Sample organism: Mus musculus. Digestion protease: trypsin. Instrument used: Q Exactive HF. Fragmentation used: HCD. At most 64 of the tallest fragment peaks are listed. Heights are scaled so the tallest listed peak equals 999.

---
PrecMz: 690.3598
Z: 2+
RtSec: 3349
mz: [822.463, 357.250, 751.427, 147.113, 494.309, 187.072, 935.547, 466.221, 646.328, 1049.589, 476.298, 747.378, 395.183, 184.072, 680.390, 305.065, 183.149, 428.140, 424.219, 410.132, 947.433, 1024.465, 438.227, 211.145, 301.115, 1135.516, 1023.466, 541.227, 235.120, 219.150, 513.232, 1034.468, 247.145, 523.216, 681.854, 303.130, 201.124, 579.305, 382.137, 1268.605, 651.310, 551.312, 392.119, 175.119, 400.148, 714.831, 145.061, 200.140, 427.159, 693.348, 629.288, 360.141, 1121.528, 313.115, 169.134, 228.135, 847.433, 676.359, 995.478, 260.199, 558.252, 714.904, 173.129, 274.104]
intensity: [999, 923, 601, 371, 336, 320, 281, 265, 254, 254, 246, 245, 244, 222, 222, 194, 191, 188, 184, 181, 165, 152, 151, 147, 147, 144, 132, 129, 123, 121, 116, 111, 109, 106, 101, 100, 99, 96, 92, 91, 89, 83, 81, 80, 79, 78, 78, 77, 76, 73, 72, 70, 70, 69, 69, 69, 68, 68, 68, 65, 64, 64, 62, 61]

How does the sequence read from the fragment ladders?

The precursor sits at m/z 690.3598 with charge 2+, so the neutral mass is 1378.705 Da.

We read the y series from the C-terminus, starting from water plus a proton (19.018):
y1 147.113: +128.095 = K
y2 260.199: +113.086 = L/I
y3 357.250: +97.051 = P
y4 494.309: +137.059 = H
y5 680.390: +186.081 = W
y6 751.427: +71.037 = A
y7 822.463: +71.036 = A
y8 935.547: +113.084 = L/I
y9 1049.589: +114.042 = N
The gap from the last y ion to the whole peptide (MH+) is 330.12, which corresponds to a gap (residues unknown)

b-ion ladder, read starting at the N-terminus, from a single proton (1.007):
b2 145.061: +144.054 = possibly G + S
b 558.252: +413.191 = a gap (residues unknown)
b 629.288: +71.036 = A
b 1023.466: +394.178 = a gap (residues unknown)
Step from the last b ion to MH+ less water: 338.24 = a gap (residues unknown)

Given the precursor mass, the b ion at 145.061 and the y ion at 1049.589 break bonds that are 186.07 apart: possibly W, or A + D, or E + G

From these steps alone: [144.054 Da][186.07 Da]NLAAWHPLK. L stands for leucine or isoleucine, which have the same mass.

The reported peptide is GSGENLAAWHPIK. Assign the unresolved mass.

- GS: calculated 144.053, observed 144.054
- GE: calculated 186.064, observed 186.07
Its calculated mass is 1378.699 Da, and the precursor gives 1378.705.

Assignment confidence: near certain, 99%
Interpreted peaks:
147.113 → y1 +K
260.199 → y2 +I
357.250 → y3 +P
494.309 → y4 +H
680.390 → y5 +W
751.427 → y6 +A
822.463 → y7 +A
935.547 → y8 +L
1049.589 → y9 +N
145.061 → b2 +GS
558.252 → b6
629.288 → b7 +A
1023.466 → b10 +AWH
476.298 → y4-H2O
184.072 → b3-H2O
313.115 → b4-H2O
427.159 → b5-H2O
428.140 → b5-NH3
541.227 → b6-NH3
183.149 → internal-PI-CO
187.072 → internal-GE
200.140 → internal-NL-CO
211.145 → internal-PI
228.135 → internal-NL
235.120 → internal-HP
274.104 → internal-SGE
301.115 → internal-GEN
395.183 → internal-AWH
466.221 → internal-AAWH
1024.465 → b10 13C